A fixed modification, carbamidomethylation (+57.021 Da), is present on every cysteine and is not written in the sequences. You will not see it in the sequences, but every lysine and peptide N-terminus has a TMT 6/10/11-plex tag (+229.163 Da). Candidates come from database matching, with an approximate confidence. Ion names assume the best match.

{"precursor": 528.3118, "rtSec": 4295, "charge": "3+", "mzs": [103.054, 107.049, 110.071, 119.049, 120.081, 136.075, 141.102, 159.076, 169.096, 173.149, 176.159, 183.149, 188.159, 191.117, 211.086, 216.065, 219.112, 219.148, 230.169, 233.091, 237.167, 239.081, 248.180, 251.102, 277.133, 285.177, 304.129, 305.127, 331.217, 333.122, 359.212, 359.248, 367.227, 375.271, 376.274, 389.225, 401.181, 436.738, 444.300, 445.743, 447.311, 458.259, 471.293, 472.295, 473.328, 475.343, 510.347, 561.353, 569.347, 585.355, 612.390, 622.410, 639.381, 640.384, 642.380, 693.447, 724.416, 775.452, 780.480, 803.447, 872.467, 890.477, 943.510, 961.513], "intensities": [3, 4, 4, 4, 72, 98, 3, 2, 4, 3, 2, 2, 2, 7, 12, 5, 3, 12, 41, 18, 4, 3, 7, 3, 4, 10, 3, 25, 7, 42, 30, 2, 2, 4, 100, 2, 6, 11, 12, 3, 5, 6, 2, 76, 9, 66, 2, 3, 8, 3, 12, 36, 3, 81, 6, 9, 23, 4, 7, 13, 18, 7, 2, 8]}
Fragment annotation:
376.274  y1 +K
475.343  y2 +V
622.410  y3 +F
693.447  y4 +A
780.480  y5 +S
359.212  b1 +E
472.295  b2 +I
569.347  b3 +P
640.384  b4 +A
803.447  b5 +Y
890.477  b6 +S
961.513  b7 +A
359.248  y1-NH3
872.467  b6-H2O
943.510  b7-H2O
331.217  a1
444.300  a2
612.390  a4
775.452  a5
141.102  int. PA-CO
159.076  int. SA
169.096  int. PA
191.117  int. AF-CO
219.112  int. AF
233.091  int. YS-H2O
251.102  int. YS
120.081  imm F
136.075  imm Y
230.169  intact tag
Proposed peptide: EIPAYSAFVK
Estimated confidence: confident
Other possibilities: -
Share of listed intensity explained: 76% | Bond coverage: 9 of 9 | Organism: Mus musculus | Measured neutral mass: 1581.914 Da | Order taken from the database: none

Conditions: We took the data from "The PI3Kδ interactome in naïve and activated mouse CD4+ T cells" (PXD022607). The sample comes from Mus musculus. Conditions of this sample: material: CD4+ T cell blasts; extract: streptavidin affinity purification; mixed: p110δ-AviTag vs control pull-down, unstimulated vs TCR-stimulated. Digestion was done with trypsin. Fragmentation: HCD; instrument: Q Exactive Plus.